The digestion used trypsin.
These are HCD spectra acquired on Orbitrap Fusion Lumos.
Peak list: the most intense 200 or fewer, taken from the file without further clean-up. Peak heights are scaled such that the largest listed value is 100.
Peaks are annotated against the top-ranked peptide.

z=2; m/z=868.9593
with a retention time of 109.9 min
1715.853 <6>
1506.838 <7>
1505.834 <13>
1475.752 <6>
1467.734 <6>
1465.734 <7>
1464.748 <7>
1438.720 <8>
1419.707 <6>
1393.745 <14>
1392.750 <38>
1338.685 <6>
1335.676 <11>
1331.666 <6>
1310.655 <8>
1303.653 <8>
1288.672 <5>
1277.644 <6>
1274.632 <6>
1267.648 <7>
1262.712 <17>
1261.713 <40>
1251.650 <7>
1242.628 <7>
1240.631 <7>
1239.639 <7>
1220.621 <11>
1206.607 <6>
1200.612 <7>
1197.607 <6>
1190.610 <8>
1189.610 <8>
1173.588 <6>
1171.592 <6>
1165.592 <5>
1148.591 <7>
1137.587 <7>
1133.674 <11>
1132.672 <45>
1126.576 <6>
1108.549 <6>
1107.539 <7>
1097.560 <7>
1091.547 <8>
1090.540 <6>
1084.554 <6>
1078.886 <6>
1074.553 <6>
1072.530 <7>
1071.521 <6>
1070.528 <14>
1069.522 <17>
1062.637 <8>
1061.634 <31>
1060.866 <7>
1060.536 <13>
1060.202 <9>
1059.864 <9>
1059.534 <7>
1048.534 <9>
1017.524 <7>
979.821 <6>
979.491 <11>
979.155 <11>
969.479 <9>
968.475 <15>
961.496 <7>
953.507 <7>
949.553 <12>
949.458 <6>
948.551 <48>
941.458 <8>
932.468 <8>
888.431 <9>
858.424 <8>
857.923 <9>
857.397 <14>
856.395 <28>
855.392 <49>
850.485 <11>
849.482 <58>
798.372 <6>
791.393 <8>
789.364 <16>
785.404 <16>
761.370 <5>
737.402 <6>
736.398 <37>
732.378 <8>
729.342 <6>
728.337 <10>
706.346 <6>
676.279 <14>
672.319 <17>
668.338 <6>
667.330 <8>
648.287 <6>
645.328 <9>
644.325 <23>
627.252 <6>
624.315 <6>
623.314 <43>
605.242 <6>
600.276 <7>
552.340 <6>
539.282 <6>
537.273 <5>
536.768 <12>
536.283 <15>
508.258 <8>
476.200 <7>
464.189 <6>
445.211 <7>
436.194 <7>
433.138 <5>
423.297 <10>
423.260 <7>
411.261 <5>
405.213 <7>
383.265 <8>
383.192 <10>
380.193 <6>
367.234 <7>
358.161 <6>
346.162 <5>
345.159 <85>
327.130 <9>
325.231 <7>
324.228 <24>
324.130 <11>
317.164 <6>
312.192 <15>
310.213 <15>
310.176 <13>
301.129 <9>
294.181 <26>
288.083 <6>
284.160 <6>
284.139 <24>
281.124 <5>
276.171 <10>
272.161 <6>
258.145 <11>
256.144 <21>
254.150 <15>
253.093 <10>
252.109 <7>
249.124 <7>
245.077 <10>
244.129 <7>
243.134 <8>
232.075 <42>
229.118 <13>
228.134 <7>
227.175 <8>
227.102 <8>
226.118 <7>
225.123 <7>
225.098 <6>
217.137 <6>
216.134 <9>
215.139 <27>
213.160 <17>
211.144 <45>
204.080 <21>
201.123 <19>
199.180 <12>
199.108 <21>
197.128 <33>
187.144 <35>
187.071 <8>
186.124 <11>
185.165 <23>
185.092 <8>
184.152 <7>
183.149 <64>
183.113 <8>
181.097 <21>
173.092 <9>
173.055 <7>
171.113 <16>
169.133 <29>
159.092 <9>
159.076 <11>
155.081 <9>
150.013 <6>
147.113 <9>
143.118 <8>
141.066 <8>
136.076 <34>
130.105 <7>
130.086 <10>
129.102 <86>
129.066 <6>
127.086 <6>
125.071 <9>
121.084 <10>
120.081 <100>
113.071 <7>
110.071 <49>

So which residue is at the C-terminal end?
Residue: lysine (K).

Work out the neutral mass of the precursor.
From (m/z − 1.00728) × 2 we get 1735.904 Da.

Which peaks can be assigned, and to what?
120.081 (immonium F), 121.084 (immonium F isotope), 129.102 (y1-H2O), 130.086 (y1-NH3), 130.105 (y1-H2O isotope), 147.113 (y1), 204.080 (a2), 232.075 (b2), 276.171 (y2-H2O), 294.181 (y2), 317.164 (a3), 345.159 (b3), 346.162 (b3 isotope), 405.213 (y3-NH3), 445.211 (ALME internal), 476.200 (b4), 536.283 (y4), 605.242 (b5), 623.314 (y5), 624.315 (y5 isotope), 648.287 (a6), 676.279 (b6), 736.398 (y6), 737.402 (y6 isotope), 761.370 (a7), 789.364 (b7), 849.482 (y7), 850.485 (y7 isotope), 888.431 (b8), 948.551 (y8), 949.553 (y8 isotope), 1061.634 (y9), 1062.637 (y9 isotope), 1132.672 (y10), 1133.674 (y10 isotope), 1261.713 (y11), 1262.712 (y11 isotope), 1392.750 (y12), 1393.745 (y12 isotope), 1505.834 (y13), 1506.838 (y13 isotope)

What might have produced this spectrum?
  C[+57.0215]ALMEALVLISNQFK	0.99

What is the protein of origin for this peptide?
Exportin-5 (XPO5, Q9HAV4), residues 646 to 660.